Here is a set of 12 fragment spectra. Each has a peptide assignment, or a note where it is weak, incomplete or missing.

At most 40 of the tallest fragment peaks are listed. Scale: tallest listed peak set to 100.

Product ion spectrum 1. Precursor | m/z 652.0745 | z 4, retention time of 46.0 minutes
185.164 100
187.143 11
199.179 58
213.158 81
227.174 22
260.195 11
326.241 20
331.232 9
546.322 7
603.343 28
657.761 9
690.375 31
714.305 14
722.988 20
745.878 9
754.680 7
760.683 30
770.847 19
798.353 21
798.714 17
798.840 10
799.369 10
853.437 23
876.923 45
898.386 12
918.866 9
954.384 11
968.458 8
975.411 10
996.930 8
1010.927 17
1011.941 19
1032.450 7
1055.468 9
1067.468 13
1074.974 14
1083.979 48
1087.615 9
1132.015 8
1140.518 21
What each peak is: y_2 +IK 260.20, y_3 +A 331.23, y_5 +SQ 546.32, y_6 +G 603.34, y_7 +S 690.38, y_8 +Y 853.44, y_9 +D 968.46, y_17^2 898.39, y_21^2 1055.47, y_22^2 +G 1083.98, y_23^2 +L 1140.52, b_2 +VL 213.16, b_3 +I 326.24, y_22-H2O^2 1074.97, y_23-NH3^2 1132.02, a_2 185.16, internal-LI-CO 199.18, internal-LI 227.17
Sequence: VLILGSGGLSIGQAGEFDYSGSQAIK with a calcium ion in place of two protons (+37.947 Da); the site is not settled
Confidence in the match: 0.90
Protein match: Multifunctional protein CAD (CAD, P27708); Residues: 396-421; Taxon: Homo sapiens

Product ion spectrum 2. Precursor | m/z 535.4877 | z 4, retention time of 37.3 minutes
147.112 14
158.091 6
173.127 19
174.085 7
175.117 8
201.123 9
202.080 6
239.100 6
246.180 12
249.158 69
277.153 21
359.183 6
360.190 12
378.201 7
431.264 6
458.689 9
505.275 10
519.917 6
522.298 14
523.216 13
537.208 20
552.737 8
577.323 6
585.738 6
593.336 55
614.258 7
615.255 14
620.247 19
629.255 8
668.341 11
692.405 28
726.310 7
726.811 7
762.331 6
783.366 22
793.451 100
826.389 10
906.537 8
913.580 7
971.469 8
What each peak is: y_1 +K 147.11, y_2 +V 246.18, y_3^2 +V 173.13, y_4 +C[Carbamidomethyl] 505.28, y_5 +Y 668.34, y_6 +D 783.37, y_12^2 726.31, b_2 +NS 202.08, a_2 174.09, y_12^2 13C 726.81
Sequence: NSVTGGTAAFEPSVDYC[Carbamidomethyl]VVK, carrying a calcium ion in place of two protons (+37.947 Da) at an undetermined site
Confidence in the match: 0.40
Other candidates: other, 0.60

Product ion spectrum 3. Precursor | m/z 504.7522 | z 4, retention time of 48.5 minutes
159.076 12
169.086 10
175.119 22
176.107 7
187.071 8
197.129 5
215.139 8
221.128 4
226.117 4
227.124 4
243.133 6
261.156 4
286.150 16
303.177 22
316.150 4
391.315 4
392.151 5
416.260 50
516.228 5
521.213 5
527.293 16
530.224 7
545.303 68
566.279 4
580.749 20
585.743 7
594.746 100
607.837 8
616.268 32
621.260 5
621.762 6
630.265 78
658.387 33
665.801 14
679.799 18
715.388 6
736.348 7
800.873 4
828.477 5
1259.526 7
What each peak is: y_1 +R 175.12, y_2 +Q 303.18, y_3 +I 416.26, y_4 +E 545.30, y_5 +L 658.39, b_11 1259.53, y_2-NH3 286.15, y_4-H2O 527.29, a_2 221.13
Sequence: FTAPQAELYEAVLEIQR with a calcium ion in place of two protons (+37.947 Da); the site is not settled
Confidence in the match: 0.90
Protein match: Xaa-Pro aminopeptidase 3 (XPNPEP3, Q9NQH7); Residues: 353-369; Taxon: Homo sapiens

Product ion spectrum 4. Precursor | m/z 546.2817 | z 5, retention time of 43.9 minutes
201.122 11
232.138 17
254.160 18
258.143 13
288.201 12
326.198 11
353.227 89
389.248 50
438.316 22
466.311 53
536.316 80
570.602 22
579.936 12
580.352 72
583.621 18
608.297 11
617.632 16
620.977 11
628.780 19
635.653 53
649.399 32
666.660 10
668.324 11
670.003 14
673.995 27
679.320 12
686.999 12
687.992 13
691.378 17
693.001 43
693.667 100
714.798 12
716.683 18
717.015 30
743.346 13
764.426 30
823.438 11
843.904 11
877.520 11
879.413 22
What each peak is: y_2 +IR 288.20, y_3 +T 389.25, y_4 +F 536.32, y_5 +I 649.40, y_6 +D 764.43, y_15^3 583.62, y_17^3 +GV 635.65, y_18^3 +D 674.00, y_19^3 +G 693.00, y_20^3 +A 716.68, b_2 +RP 254.16, b_3 +V 353.23, b_4 +I 466.31, b_5 +N 580.35, b_6^2 +A 326.20, b_8 +GD 823.44, b_17^3 579.94, b_18^3 +L 617.63, b_20^3 +LD 693.67, b_7-NH3 691.38, a_4 438.32, y_20^3 13C 717.02
Sequence: RPVINAGDGVGEHPTQALLDIFTIR and a calcium ion in place of two protons (+37.947 Da), position not fixed by the fragments
Confidence in the match: 0.90
Protein match: Multifunctional protein CAD (CAD, P27708); Residues: 2040-2064; Taxon: Homo sapiens

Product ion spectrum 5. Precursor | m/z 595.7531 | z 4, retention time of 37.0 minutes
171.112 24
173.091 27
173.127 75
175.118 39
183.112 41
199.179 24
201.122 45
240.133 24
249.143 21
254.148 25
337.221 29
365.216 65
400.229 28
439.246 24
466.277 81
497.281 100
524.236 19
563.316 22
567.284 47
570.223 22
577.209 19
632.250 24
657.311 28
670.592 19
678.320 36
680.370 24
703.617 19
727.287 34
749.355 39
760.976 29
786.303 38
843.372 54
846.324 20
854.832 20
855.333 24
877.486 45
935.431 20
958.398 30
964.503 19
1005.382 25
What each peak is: y_1 +R 175.12, y_3 +PQ 400.23, y_4 +P 497.28, y_4^2 249.14, y_5 +C[Carbamidomethyl] 657.31, y_7 +GE 843.37, y_13^2 786.30, y_14^2 +H 854.83, y_14^3 570.22, y_15^3 +W 632.25, y_16^2 +D 1005.38, y_16^3 670.59, y_17^3 +V 703.62, y_18^3 +A 727.29, y_19^3 +T 760.98, b_2 +VT 201.12, y_14-NH3^2 846.32, b_2-H2O 183.11, b_3-H2O 254.15, a_2 173.13, internal-AV 171.11, internal-TA 173.09, y_14^2 13C 855.33
Sequence: VTAVDWHFEEAVDGEC[Carbamidomethyl]PPQR, carrying a potassium ion in place of a proton (+37.956 Da) at an undetermined site
Confidence in the match: 0.90
Protein match: Multifunctional protein CAD (CAD, P27708); Residues: 1359-1378; Taxon: Homo sapiens

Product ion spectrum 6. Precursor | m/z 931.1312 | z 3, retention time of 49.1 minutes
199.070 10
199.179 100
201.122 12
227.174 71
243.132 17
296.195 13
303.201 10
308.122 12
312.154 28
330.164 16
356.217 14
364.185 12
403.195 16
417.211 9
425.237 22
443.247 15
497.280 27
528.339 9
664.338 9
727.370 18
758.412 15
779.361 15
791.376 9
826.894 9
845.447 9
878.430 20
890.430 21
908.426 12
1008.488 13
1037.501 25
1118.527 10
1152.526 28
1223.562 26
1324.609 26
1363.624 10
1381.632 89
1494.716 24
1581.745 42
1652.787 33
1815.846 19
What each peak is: y_3 +GVK 303.20, y_4 +H[Carbamidomethyl] 497.28, y_6 +TE 727.37, y_6^2 364.19, y_7 +Y 890.43, y_8 +F 1037.50, y_9 +D 1152.53, y_10 +A 1223.56, y_11 +T 1324.61, y_12 +G 1381.63, y_13 +L 1494.72, y_14 +S 1581.75, y_14^2 791.38, y_15 +A 1652.79, y_15^2 826.89, y_16 +Y 1815.85, y_16^2 908.43, y_18^2 +SL 1008.49, y_20^2 +GY 1118.53, b_2 +LL 227.17, b_3 +E 356.22, b_4 +S 443.25, y_12-H2O 1363.62, b_4-H2O 425.24, a_2 199.18, internal-SL 201.12, internal-LE 243.13, internal-GYS 308.12, internal-LES-H2O 312.15, internal-LES 330.16
Sequence: LLESLGYSLYASLGTADFYTEH[Carbamidomethyl]GVK
Confidence in the match: 0.70
Other candidates: other, 0.30

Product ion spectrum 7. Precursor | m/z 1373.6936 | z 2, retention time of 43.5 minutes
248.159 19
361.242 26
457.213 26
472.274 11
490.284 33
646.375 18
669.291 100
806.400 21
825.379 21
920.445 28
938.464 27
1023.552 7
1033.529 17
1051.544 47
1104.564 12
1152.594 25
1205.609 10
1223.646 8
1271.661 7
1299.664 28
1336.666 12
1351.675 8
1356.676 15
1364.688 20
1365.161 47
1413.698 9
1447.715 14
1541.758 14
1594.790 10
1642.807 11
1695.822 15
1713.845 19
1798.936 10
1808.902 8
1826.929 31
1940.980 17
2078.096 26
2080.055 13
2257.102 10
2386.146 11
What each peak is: y_2 +TK 248.16, y_3 +L 361.24, y_4 +E 490.28, y_6 +GV 646.38, y_7 +C[Carbamidomethyl] 806.40, y_8 +N 920.45, y_9 +L 1033.53, y_10 +A 1104.56, y_11 +T 1205.61, y_14 +GGQ 1447.72, y_15 +F 1594.79, y_16 +T 1695.82, y_17 +L 1808.90, y_20 +GVL 2078.10, y_23^2 +RPD 1223.65, b_3 +[Carbamidomethyl]-NER 457.21, b_5 +PD 669.29, b_7 +GV 825.38, b_8 +L 938.46, b_9 +L 1051.54, b_10 +T 1152.59, b_11 +F 1299.66, b_12 +G 1356.68, b_13 +G 1413.70, b_14 +Q 1541.76, b_15 +T 1642.81, b_16 +A 1713.85, b_17 +L 1826.93, b_18 +N 1940.98, b_21 +C[Carbamidomethyl]GV 2257.10, b_22 +E 2386.15, y_4-H2O 472.27, a_9 1023.55, a_11 1271.66, a_17 1798.94, prec-H2O^2 1364.69, prec-NH3^2 1365.16
Sequence: [Carbamidomethyl]-NERPDGVLLTFGGQTALNC[Carbamidomethyl]GVELTK
Confidence in the match: 0.65
Other candidates: NE[Carbamidomethyl]RPDGVLLTFGGQTALNC[Carbamidomethyl]GVELTK, 0.10; other, 0.25
Localization is not certain.

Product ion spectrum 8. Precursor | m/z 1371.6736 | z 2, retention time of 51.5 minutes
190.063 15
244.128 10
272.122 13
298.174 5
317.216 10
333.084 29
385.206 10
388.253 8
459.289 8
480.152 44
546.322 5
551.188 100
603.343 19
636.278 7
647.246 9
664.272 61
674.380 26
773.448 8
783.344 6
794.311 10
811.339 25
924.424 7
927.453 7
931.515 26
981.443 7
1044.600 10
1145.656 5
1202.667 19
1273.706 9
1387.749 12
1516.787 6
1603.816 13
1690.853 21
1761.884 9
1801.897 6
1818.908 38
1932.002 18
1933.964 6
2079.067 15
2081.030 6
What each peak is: y_3 +GLK 317.22, y_4 +A 388.25, y_5 +A 459.29, y_6 +S 546.32, y_7 +G 603.34, y_8 +A 674.38, y_9 +V 773.45, y_11 +GT 931.52, y_12 +L 1044.60, y_13 +T 1145.66, y_14 +G 1202.67, y_15 +A 1273.71, y_16 +N 1387.75, y_17 +E 1516.79, y_18 +S 1603.82, y_19 +S 1690.85, y_20 +A 1761.88, y_21 +G 1818.91, y_22 +L 1932.00, y_23 +F 2079.07, b_2 +[Carbamidomethyl]-C[Carbamidomethyl]D 333.08, b_3 +F 480.15, b_4 +A 551.19, b_5 +L 664.27, b_6 +F 811.34, b_7 +L 924.42, b_8 +G 981.44, y_21-NH3 1801.90, a_1 190.06, a_5 636.28, a_6 783.34
Sequence: [Carbamidomethyl]-C[Carbamidomethyl]DFALFLGASSENAGTLGTVAGSAAGLK
Confidence in the match: 0.75
Other candidates: other, 0.25

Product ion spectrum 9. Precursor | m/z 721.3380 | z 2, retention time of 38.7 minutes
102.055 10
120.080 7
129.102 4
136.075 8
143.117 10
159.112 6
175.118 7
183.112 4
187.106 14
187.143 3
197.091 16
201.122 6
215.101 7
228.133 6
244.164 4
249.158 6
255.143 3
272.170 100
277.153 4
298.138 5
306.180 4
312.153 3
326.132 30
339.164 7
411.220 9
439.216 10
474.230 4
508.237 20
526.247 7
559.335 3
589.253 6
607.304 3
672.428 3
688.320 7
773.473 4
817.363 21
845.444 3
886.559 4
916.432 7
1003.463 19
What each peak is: y_1 +R 175.12, y_2 +P 272.17, y_4 +SD 474.23, y_5 +D 589.25, y_6 +V 688.32, y_7 +E 817.36, y_8 +V 916.43, y_9 +S 1003.46, b_2 +VN[Ammonia-loss] 197.09, b_3 +E 326.13, b_4 +I 439.22, b_5 +S 526.25, y_2-NH3 255.14, b_5-H2O 508.24, b_6-H2O 607.30, a_3 298.14, a_4 411.22, internal-SV-CO 159.11, internal-IS-H2O 183.11, internal-SV 187.11, internal-IS 201.12, internal-VD 215.10, E immonium 102.06
Sequence: VN[Ammonia-loss]EISVEVDSDPR
Confidence in the match: 0.75
Other candidates: other, 0.25

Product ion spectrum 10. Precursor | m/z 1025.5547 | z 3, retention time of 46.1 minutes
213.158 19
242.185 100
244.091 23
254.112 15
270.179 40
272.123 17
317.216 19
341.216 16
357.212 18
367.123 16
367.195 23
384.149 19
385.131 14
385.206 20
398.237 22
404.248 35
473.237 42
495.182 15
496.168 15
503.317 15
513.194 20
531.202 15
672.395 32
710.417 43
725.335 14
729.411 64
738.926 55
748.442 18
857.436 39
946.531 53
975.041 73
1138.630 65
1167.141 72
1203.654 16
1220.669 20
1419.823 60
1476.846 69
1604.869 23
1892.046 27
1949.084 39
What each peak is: no ion series assigned
Sequence: no peptide assigned

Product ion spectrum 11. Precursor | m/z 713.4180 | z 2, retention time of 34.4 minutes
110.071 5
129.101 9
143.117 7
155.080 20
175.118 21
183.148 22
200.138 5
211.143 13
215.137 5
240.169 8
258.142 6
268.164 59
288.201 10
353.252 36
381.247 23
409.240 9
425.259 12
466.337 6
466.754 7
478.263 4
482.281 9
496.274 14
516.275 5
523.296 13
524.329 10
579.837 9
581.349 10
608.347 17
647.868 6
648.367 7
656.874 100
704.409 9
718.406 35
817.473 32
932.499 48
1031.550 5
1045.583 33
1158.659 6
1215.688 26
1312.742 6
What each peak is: y_1 +R 175.12, y_2 +L 288.20, y_3 +H 425.26, y_4 +V 524.33, y_5 +H[Carbamidomethyl] 718.41, y_6 +V 817.47, y_6^2 409.24, y_7 +D 932.50, y_7^2 466.75, y_8 +I 1045.58, y_8^2 523.30, y_9 +L 1158.66, y_9^2 579.84, y_10 +G 1215.69, y_10^2 608.35, y_11 +P 1312.74, y_11^2 656.87, b_2 +LP 211.14, b_3 +G 268.16, b_4 +L 381.25, y_11-H2O^2 647.87, a_2 183.15, a_3 240.17, a_4 353.25, prec-H2O^2 704.41, internal-PG 155.08, internal-PGLID 496.27, H immonium 110.07, y_11-H2O^2 13C 648.37
Sequence: LPGLIDVH[Carbamidomethyl]VHLR
Confidence in the match: 0.40
Other candidates: LPGLIDVHVH[Carbamidomethyl]LR, 0.30; other, 0.30
Localization is not certain.

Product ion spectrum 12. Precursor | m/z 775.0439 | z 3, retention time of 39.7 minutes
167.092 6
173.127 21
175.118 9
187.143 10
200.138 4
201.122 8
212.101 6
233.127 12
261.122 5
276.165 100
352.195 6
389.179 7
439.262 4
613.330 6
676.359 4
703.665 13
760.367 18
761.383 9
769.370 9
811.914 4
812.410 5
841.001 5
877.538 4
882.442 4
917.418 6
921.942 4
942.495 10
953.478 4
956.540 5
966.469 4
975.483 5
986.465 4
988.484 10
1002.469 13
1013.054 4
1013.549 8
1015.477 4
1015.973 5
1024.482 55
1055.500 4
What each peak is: no ion series assigned
Sequence: unknown

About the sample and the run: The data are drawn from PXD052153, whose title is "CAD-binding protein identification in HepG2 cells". Sample: Homo sapiens. Sample details: strain: HepG2; material: cell lysate; genotype: stable expression of FLAG-tagged CAD; treatment: pull-down with bait FLAG-CAD; extract: anti-FLAG M2 affinity purification, on-bead tryptic digest. Digestion was done with trypsin. Note that the data were acquired on Q Exactive with HCD fragmentation.